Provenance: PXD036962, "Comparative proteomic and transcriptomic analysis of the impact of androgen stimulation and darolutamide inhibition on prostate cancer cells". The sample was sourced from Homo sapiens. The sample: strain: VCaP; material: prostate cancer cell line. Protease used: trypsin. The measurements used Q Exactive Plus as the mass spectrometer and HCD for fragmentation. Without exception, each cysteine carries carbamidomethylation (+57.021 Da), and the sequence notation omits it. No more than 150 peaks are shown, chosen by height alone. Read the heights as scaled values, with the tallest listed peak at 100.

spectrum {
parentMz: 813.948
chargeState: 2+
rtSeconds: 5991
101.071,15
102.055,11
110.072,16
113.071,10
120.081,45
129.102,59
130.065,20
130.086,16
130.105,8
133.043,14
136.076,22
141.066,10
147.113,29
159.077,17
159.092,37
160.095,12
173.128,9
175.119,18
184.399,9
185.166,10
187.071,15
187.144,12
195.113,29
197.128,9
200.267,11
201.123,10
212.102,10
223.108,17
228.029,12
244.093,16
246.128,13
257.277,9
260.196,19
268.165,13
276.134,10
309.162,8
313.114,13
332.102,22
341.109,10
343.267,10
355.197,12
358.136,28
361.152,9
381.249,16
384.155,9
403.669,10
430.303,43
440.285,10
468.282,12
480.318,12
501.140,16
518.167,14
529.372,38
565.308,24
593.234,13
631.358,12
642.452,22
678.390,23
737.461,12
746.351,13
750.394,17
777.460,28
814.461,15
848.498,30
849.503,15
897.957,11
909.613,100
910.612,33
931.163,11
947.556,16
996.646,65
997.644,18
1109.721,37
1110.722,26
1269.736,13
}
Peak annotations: 147.113: y1 +K | 260.196: y2 +L | 430.303: y4 +GL | 529.372: y5 +V | 642.452: y6 +I | 909.613: y9 +PAV | 996.646: y10 +S | 1109.721: y11 +L | 187.071: b2 +N(+0.98)A | 244.093: b3 +G | 358.136: b4 +N | 518.167: b5 +C | 129.102: y1-H2O | 130.086: y1-NH3 | 341.109: b4-NH3 | 501.140: b5-NH3 | 159.077: a2 | 268.165: internal PAV | 332.102: internal GNC | 355.197: internal SPAV | 361.152: internal CLS | 381.249: internal PAVI | 480.318: internal PAVIV | 133.043: Imm-C(cam) | 130.105: y1-H2O iso1 | 910.612: y9 iso1 | 997.644: y10 iso1 | 1110.722: y11 iso1
Candidate: N(+0.98)AGNCLSPAVIVGLLK (confidence 0.95)
PTMs: deamidation on N1; Chemical formula: C71H123N19O22S; Calculated monoisotopic mass: 1625.8811 Da; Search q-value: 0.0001; Order not shown by the fragments: N1-A2, P8-V10, G13-L14